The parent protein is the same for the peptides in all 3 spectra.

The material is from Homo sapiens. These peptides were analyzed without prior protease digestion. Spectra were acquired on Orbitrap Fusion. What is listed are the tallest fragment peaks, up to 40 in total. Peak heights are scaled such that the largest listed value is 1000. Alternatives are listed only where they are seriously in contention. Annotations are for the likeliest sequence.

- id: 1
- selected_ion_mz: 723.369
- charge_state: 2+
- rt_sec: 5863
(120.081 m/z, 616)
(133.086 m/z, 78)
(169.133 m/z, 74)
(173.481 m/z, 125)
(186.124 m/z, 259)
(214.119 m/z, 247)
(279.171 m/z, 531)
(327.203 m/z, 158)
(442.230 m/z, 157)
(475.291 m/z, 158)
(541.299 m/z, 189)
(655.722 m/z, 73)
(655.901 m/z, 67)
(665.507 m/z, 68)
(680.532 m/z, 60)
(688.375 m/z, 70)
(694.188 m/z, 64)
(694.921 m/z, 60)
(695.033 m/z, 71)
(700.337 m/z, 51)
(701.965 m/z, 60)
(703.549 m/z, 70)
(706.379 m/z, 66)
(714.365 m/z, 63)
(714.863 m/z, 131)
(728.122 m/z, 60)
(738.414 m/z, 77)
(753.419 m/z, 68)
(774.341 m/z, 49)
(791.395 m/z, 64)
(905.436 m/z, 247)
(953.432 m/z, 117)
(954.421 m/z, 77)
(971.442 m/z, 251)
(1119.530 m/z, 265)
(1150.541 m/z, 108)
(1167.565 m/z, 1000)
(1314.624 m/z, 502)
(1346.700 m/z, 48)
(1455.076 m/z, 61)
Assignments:
| m/z | ion |
|---|---|
| 279.171 | y2 +FL |
| 475.291 | y4 +PV |
| 791.395 | y7 +DNS |
| 905.436 | y8 +N |
| 1119.530 | y10 +DV |
| 214.119 | b2 +NV |
| 327.203 | b3 +I |
| 442.230 | b4 +D |
| 541.299 | b5 +V |
| 971.442 | b9 |
| 1167.565 | b11 +PV |
| 1314.624 | b12 +F |
| 953.432 | b9-H2O |
| 954.421 | b9-NH3 |
| 1150.541 | b11-NH3 |
| 186.124 | a2 |
| 714.365 | prec-H2O 2+ |
| 120.081 | imm F |
Shortlist:
- NVIDVNDNSPVFL (99%)

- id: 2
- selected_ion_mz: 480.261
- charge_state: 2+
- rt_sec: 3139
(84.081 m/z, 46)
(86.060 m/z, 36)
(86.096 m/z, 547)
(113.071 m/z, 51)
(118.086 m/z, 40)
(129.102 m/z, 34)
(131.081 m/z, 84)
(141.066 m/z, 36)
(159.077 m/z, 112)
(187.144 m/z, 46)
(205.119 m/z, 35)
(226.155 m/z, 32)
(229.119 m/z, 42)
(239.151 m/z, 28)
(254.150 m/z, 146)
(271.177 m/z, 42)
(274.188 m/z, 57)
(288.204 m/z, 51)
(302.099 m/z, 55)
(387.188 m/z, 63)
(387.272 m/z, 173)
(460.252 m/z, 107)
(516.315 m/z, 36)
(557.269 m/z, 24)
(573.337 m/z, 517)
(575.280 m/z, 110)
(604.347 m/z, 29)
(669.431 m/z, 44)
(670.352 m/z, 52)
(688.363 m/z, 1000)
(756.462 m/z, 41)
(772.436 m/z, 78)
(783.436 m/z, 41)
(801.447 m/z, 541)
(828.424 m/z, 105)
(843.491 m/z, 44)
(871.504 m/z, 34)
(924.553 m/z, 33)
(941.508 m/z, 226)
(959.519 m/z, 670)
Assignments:
| m/z | ion |
|---|---|
| 288.204 | y2 +RL |
| 387.272 | y3 +V |
| 516.315 | y4 +E |
| 573.337 | y5 +G |
| 688.363 | y6 +D |
| 801.447 | y7 +I |
| 159.077 | b2 +GT |
| 387.188 | b4 +ID |
| 828.424 | b8 |
| 271.177 | y2-NH3 |
| 670.352 | y6-H2O |
| 783.436 | y7-H2O |
| 141.066 | b2-H2O |
| 254.150 | b3-H2O |
| 131.081 | a2 |
| 959.519 | prec |
| 229.119 | int. ID |
| 302.099 | int. DGE |
| 86.096 | imm L/I |
Shortlist:
- GTIDGEVRL (99%)

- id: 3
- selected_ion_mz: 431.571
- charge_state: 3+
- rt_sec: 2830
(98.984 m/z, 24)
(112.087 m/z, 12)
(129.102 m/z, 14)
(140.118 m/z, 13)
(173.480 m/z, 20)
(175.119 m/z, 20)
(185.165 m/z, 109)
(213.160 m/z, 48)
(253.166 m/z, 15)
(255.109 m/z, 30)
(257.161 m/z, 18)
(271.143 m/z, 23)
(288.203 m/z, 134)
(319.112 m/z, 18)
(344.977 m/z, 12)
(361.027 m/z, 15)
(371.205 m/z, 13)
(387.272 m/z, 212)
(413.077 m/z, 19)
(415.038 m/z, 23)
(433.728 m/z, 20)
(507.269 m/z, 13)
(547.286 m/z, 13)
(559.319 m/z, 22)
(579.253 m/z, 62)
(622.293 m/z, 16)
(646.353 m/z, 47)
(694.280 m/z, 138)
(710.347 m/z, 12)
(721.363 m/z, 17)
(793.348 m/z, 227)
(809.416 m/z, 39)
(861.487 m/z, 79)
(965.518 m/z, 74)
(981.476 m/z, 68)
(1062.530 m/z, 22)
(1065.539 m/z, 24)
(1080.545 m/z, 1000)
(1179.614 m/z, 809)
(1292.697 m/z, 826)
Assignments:
| m/z | ion |
|---|---|
| 387.272 | y3 +LRV |
| 559.319 | y5 +GD |
| 646.353 | y6 +S |
| 809.416 | y7 +Y |
| 965.518 | y8 +R |
| 1080.545 | y9 +D |
| 1179.614 | y10 +V |
| 213.160 | b2 +IV |
| 257.161 | y2-NH3 |
| 1062.530 | y9-H2O |
| 185.165 | a2 |
| 1292.697 | prec |
| 371.205 | int. VDR |
| 112.087 | imm R-NH3 |
Shortlist:
- IVDRYSGDLRV (99%)

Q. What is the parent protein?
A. Protocadherin Fat 4 (FAT4, Q6V0I7).